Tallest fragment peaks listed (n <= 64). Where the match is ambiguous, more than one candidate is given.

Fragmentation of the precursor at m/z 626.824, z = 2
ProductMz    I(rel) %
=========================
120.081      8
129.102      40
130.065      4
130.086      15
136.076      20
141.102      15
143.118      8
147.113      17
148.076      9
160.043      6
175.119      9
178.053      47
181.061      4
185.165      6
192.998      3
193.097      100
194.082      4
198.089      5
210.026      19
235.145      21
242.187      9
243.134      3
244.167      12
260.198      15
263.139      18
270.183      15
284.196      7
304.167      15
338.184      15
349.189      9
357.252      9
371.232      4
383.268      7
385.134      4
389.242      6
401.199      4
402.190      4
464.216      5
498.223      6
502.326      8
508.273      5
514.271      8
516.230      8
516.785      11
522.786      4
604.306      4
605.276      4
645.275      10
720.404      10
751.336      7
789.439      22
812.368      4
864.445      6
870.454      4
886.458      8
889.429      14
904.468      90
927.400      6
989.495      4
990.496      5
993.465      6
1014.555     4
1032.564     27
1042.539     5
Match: [Carbamidomethyl]-YKDGTELELK
ID confidence: 85%
Also possible: other (prob. 15%)
Formula: C55H89N13O20
Intensity explained: 53%
Bond coverage: 7 of 9
Protein: Delta(14)-sterol reductase LBR (Lbr, Q3U9G9)
Species: Mus musculus
Neutral mass: 1251.633 Da
Residues the ladder does not order: G4-E6
Marked peaks:
ion	m/z
y1	147.113
y2	260.198
y3	389.242
y4	502.326
y7	789.439
y8	904.468
y9	1032.564
y9^2	516.785
b2	349.189
b3	464.216
b6	751.336
b8	993.465
y1-H2O	129.102
y1-NH3	130.086
y2-H2O	242.187
y3-H2O	371.232
y8-H2O	886.458
y9-H2O	1014.555
y9-NH3^2	508.273
a1	193.097
EL internal	243.134
immonium Y	136.076

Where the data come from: The analysed material came from Mus musculus. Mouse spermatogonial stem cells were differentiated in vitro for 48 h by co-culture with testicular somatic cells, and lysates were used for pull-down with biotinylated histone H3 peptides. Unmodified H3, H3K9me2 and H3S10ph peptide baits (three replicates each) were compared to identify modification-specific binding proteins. Experimental condition: strain: EGFP-SSC cell line; material: spermatogonial stem cell lysate; treatment: H3K9me2 peptide bait; time: 48 h differentiation co-culture; extract: biotin-streptavidin peptide pull-down, on-bead digest. Digestion of the proteins employed trypsin. The spectra were recorded on Orbitrap Fusion Lumos. Peaks come from MaxQuant's processed lists, in which most multiply charged fragments are given as 1+.